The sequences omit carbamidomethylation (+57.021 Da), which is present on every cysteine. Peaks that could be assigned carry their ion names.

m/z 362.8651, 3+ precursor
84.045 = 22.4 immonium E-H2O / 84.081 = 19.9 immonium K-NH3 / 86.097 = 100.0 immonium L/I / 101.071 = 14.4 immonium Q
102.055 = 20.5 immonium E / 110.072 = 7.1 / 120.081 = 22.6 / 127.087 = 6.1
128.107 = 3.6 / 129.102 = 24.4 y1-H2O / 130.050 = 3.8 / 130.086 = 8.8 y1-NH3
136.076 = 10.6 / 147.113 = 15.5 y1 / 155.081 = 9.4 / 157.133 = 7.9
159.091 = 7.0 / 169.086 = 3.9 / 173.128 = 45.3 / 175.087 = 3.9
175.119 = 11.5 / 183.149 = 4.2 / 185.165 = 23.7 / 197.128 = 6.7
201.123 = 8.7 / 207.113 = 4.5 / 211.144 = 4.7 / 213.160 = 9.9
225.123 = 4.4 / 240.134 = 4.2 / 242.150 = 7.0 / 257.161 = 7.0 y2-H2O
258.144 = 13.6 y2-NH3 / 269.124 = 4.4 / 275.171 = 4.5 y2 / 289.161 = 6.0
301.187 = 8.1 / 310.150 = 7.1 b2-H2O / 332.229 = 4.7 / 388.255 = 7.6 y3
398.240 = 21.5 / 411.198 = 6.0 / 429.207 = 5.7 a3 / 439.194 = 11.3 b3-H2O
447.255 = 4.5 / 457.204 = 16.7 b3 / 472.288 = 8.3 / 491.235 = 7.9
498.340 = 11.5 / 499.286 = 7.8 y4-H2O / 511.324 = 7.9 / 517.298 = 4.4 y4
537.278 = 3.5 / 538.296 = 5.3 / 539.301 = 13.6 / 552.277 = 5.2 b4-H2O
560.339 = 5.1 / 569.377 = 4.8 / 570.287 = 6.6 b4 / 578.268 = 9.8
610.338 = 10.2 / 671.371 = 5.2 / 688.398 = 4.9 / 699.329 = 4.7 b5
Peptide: (ac)-ERELELQK
Match probability: 70%

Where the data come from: Sample organism: Mus musculus. Sample details: material: whole brain lysate immunoprecipitate; treatment: control IgG IP; extract: gel plug in-gel tryptic digest. The digestion used trypsin. Acquired on Q Exactive Plus with HCD.